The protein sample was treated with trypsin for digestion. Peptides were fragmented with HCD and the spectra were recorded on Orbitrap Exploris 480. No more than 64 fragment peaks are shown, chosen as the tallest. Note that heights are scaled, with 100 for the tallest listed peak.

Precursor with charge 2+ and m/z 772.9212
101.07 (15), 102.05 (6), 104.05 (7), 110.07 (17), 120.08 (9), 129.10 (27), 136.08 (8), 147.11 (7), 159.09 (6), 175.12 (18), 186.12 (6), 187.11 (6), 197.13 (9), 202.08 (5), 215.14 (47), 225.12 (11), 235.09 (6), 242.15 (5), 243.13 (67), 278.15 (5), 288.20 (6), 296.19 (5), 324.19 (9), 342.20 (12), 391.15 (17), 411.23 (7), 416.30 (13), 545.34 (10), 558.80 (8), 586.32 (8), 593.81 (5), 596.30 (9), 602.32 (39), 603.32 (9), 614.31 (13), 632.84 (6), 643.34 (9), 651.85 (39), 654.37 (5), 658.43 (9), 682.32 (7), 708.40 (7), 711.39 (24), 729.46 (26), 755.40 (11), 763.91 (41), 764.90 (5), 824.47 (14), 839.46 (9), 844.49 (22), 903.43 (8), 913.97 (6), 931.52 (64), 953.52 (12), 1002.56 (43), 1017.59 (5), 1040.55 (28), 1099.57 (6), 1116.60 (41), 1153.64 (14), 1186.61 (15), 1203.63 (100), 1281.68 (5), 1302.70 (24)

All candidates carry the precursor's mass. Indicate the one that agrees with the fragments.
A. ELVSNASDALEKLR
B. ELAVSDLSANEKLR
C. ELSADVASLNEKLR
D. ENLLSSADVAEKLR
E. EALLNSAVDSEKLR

A fits best.

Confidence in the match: 99%
Matched peaks: 1203.63: y11 | 243.13: b2 | 931.52: y8 | 215.14: a2 | 1002.56: y9 | 763.91: precursor-H2O 2+ | 1116.60: y10 | 651.85: y12 2+ | 602.32: y11 2+ | 729.46: y6 | 1302.70: y12 | 844.49: y7 | 175.12: y1 | 1186.61: y11-NH3 | 614.31: b6 | 416.30: y3 | 342.20: b3 | 225.12: b2-H2O | 545.34: y4 | 324.19: b3-H2O | 658.43: y5 | 596.30: b6-H2O | 643.34: y12-NH3 2+ | 558.80: y10 2+ | 586.32: a6 | 411.23: b4-H2O | 708.40: y13 2+ | 187.11: internal VS | 288.20: y2 | 1099.57: y10-NH3 | 102.05: a1 | 593.81: y11-NH3 2+ | 202.08: internal SN
Probably mixed in: MMQLSEIGGHLTAR, charge 2, m/z 772.39; its peaks: 391.15: b3 | 654.37: y6 | 711.39: y7 | 824.47: y8 | 953.52: y9 | 1040.55: y10 | 1153.64: y11